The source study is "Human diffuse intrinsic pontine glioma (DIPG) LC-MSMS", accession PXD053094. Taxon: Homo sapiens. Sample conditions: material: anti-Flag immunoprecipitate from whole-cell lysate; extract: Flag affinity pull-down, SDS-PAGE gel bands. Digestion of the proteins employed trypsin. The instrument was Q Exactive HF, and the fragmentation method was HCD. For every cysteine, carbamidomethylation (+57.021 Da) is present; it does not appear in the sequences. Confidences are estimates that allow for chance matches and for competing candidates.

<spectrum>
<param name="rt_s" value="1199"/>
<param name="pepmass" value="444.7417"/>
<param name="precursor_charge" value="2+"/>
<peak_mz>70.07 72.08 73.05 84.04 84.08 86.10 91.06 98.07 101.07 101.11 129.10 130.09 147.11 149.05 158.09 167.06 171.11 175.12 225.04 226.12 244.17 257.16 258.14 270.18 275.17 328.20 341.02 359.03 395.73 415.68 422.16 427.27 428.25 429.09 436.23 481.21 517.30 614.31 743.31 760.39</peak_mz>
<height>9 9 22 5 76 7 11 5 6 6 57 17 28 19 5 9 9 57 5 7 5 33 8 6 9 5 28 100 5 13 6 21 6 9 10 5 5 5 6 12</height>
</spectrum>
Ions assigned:
84.04,immonium E-H2O
84.08,immonium K-NH3
86.10,immonium L/I
101.07,immonium Q
101.11,a1
129.10,y1-H2O
130.09,y1-NH3
147.11,y1
226.12,b2-NH3
257.16,y2-H2O
258.14,y2-NH3
275.17,y2
436.23,parent-NH3(2+)
517.30,y4
614.31,b5
760.39,y6
Assignment: KNELEQK (secure, 98%)
PTMs: none
Mass error: -2.7 ppm
Intensity explained: 44%